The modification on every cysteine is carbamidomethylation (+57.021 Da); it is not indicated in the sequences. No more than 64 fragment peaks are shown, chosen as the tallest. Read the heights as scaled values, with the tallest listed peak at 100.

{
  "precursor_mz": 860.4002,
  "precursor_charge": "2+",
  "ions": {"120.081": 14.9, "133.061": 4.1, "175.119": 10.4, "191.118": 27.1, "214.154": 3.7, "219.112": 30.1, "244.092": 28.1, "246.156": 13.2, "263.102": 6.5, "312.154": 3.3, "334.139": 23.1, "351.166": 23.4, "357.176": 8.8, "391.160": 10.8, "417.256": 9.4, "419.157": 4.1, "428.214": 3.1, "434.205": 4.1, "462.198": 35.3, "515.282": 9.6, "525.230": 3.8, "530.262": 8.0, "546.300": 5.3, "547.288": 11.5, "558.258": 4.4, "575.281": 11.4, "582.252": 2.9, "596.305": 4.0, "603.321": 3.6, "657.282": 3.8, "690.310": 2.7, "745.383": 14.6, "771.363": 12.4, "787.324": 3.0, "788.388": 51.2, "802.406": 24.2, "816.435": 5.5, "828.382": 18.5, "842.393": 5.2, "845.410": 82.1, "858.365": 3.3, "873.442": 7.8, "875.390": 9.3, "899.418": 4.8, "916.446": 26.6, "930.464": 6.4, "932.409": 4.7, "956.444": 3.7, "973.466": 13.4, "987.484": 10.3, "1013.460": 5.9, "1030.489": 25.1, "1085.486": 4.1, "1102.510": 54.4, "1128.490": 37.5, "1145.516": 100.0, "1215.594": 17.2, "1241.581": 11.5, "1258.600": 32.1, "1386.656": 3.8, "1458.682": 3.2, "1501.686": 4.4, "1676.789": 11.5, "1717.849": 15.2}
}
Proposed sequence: QGLFDGEGALEQQGDR
Match confidence: 90%
PTMs: none; Precursor mass error: -0.1 ppm; Matched intensity: 29%; Bonds covered: 5 of 15; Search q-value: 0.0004; Protein's organism: Pseudomonas aeruginosa; Neutral mass: 1718.786 Da; Order not fixed by the main ion series: Q1-G6, L10-D15
Matched peaks: Imm-F 120.081, y1 175.119, internal-GEG 244.092, b8-NH3 787.324, y7-NH3 828.382, y7 845.410, b9-NH3 858.365, b9 875.390, y8-NH3 899.418, y8 916.446, y9-NH3 956.444, y9 973.466, y10-NH3 1085.486, y10 1102.510

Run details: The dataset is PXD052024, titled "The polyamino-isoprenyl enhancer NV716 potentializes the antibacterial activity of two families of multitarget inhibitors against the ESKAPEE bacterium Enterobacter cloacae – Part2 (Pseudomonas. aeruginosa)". organism=Pseudomonas aeruginosa BWHPSA046. Sample conditions: strain: PAO1; material: total cell lysate; extract: streptavidin enrichment of desthiobiotin-clicked proteins. The digest was prepared with trypsin. The instrument used was Q Exactive Plus. Where isotope peaks gave a fragment's charge, it was converted to its singly charged m/z.